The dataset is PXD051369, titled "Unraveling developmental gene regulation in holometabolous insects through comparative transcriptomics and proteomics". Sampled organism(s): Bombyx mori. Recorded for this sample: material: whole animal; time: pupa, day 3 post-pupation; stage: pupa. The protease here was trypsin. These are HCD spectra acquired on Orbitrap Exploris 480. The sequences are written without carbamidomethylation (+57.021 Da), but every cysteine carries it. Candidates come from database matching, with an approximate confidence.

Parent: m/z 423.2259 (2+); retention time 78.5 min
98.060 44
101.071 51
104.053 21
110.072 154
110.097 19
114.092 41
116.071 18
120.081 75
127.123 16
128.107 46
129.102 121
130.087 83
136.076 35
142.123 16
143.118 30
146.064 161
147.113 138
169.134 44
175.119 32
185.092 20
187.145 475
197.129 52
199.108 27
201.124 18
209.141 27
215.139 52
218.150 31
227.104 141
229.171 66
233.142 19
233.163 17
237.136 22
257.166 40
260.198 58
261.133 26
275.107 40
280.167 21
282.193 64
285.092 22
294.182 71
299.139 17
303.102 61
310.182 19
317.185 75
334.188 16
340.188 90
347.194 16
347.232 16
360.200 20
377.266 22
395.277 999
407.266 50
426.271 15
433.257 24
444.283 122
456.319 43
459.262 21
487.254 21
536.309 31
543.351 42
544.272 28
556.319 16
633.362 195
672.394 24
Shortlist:
- (+42.01)-MEVPSLK 99%
Theoretical neutral mass: 844.4364 Da
Matched intensity: 21%
Bond coverage: 6 of 6
Species: Bombyx mori
Order not fixed by the main ion series: none
Annotated peaks: {"y1": 147.11, "y2": 260.20, "y3": 347.23, "y4": 444.28, "y5": 543.35, "y6": 672.39, "b2": 303.10, "y1-H2O": 129.10, "y1-NH3": 130.09, "y4-H2O": 426.27, "b2-H2O": 285.09, "a1": 146.06, "a2": 275.11, "imm. M": 104.05}